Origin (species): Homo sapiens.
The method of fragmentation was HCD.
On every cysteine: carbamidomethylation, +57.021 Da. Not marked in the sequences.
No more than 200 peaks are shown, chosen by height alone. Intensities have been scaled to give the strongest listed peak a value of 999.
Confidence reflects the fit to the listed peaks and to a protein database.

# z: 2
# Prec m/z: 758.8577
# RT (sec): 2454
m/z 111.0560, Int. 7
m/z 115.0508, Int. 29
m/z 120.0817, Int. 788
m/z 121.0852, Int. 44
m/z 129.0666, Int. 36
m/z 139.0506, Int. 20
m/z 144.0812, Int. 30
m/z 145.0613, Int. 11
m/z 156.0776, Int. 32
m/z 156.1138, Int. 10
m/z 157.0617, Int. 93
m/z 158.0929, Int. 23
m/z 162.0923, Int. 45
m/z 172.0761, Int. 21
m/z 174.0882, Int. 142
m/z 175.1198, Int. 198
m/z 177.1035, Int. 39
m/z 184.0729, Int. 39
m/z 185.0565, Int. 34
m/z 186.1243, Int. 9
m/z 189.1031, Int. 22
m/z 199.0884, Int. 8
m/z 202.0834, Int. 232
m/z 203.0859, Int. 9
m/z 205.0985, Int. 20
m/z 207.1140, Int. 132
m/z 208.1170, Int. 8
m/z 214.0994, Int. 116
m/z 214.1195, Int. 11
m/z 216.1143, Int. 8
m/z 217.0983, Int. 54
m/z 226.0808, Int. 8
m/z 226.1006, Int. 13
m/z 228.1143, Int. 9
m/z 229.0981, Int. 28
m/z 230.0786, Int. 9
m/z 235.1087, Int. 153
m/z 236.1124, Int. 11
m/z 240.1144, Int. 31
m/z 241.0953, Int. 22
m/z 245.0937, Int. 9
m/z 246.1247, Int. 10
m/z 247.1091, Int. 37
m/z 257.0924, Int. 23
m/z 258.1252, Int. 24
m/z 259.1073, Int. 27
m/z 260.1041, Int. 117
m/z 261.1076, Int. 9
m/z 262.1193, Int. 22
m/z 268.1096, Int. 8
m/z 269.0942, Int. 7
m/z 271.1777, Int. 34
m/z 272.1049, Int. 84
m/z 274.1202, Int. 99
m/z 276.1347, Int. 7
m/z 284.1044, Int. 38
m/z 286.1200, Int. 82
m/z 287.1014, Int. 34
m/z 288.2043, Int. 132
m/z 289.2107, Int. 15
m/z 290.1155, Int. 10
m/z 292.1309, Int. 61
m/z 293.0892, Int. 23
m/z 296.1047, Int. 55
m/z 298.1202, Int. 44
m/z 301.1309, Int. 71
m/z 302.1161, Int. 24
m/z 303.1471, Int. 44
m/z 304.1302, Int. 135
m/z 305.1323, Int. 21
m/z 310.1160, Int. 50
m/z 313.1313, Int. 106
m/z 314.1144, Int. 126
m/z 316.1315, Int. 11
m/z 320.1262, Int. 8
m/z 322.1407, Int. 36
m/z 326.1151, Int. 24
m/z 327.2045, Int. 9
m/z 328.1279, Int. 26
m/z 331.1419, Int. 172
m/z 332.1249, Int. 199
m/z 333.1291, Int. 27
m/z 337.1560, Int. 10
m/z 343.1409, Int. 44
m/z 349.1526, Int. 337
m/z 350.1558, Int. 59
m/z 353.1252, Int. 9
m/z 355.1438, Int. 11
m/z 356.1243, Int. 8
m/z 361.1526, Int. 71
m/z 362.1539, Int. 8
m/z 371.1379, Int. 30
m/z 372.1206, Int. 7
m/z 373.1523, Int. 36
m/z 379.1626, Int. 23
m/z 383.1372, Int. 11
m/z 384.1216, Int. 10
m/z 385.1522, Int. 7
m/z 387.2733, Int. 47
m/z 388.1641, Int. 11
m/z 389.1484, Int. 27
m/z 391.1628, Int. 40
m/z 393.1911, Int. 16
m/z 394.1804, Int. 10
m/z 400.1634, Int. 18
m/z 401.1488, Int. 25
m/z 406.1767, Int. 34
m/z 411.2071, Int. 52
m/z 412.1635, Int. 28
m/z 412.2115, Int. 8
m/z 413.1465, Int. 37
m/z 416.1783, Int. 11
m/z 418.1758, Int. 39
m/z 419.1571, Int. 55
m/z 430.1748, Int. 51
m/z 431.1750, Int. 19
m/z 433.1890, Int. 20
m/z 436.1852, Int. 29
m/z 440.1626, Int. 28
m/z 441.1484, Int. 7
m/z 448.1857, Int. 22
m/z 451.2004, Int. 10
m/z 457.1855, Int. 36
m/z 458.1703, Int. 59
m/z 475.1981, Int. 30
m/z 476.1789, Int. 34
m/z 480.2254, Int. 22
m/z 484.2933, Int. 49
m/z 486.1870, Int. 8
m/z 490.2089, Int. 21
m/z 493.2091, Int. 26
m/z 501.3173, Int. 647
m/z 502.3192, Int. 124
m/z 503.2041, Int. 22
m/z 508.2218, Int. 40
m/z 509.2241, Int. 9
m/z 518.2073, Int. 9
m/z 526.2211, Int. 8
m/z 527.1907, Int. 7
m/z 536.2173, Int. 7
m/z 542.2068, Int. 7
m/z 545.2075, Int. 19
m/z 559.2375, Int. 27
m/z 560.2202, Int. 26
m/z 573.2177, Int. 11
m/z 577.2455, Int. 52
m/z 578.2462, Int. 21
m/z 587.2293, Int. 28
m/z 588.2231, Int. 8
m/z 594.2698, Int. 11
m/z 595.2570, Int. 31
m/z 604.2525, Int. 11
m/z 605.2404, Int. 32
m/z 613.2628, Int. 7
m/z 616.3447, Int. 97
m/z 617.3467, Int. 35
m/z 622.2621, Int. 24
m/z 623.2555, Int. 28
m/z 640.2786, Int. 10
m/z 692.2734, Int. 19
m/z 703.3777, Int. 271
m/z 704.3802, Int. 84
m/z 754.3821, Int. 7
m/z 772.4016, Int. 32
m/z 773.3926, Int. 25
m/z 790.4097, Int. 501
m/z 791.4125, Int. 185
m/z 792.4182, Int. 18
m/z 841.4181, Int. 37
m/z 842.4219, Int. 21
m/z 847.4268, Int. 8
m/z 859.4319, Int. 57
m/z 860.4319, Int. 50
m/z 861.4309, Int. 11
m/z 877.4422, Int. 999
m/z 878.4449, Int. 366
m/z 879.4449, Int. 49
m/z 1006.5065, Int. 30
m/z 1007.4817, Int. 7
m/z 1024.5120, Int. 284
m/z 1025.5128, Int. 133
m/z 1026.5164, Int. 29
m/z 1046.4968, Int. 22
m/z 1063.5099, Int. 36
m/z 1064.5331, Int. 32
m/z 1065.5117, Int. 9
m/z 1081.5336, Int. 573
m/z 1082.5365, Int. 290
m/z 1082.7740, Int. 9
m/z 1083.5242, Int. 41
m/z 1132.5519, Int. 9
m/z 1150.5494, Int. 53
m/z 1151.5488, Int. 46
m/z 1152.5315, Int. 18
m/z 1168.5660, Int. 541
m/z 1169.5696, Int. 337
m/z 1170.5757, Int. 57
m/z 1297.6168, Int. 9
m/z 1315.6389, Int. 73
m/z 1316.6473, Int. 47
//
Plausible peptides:
1) NSFSGFSSSDNVLR (firm)
Modifications: none
Monoisotopic mass: 1515.6954 Da
Precursor mass error: +3.6 ppm
Bonds covered: 12 of 13
From protein: Raftlin-2 (RFTN2, Q52LD8)
Position in protein: 469-482
Precursor neutral mass: 1515.701 Da
Order not fixed by the main ion series: N1-S2
Explained peaks: y1 at 175.1198, y2 at 288.2043, y3 at 387.2733, y4 at 501.3173, y5 at 616.3447, y6 at 703.3777, y7 at 790.4097, y8 at 877.4422, y9 at 1024.5120, y10 at 1081.5336, y11 at 1168.5660, y12 at 1315.6389, b2 at 202.0834, b3 at 349.1526, b4 at 436.1852, b5 at 493.2091, b6 at 640.2786, y1-NH3 at 158.0929, y2-NH3 at 271.1777, y4-NH3 at 484.2933, y7-H2O at 772.4016, y8-H2O at 859.4319, y9-H2O at 1006.5065, y9-NH3 at 1007.4817, y11-H2O at 1150.5494, y12-H2O at 1297.6168, b2-H2O at 184.0729, b2-NH3 at 185.0565, b3-H2O at 331.1419, b3-NH3 at 332.1249, b4-H2O at 418.1758, b4-NH3 at 419.1571, b5-H2O at 475.1981, b5-NH3 at 476.1789, b6-H2O at 622.2621, b6-NH3 at 623.2555, a2 at 174.0882, internal-SG at 145.0613, internal-GF-CO at 177.1035, internal-NV-CO at 186.1243, internal-GF at 205.0985, internal-SF-CO at 207.1140, internal-NV at 214.1195, internal-SF-H2O at 217.0983, internal-DN at 230.0786, internal-SF at 235.1087, internal-FSG-H2O at 274.1202, internal-FSG at 292.1309, internal-SFS-H2O at 304.1302, internal-SFS at 322.1407, internal-NVL at 327.2045, internal-SFSG at 379.1626, internal-SDNV at 416.1783, imm. F at 120.0817, imm. F isotope at 121.0852, b2 isotope at 203.0859, internal-SF-CO isotope at 208.1170, internal-SF isotope at 236.1124, y2 isotope at 289.2107, internal-SFS-H2O isotope at 305.1323, b3-NH3 isotope at 333.1291, b3 isotope at 350.1558, y4 isotope at 502.3192, y5 isotope at 617.3467, y6 isotope at 704.3802, y7 isotope at 791.4125, y7 2nd isotope at 792.4182, y8-H2O isotope at 860.4319, y8-H2O 2nd isotope at 861.4309, y8 isotope at 878.4449, y8 2nd isotope at 879.4449, y9 isotope at 1025.5128, y9 2nd isotope at 1026.5164, y10 isotope at 1082.5365, y11-H2O isotope at 1151.5488, y11 isotope at 1169.5696, y11 2nd isotope at 1170.5757, y12 isotope at 1316.6473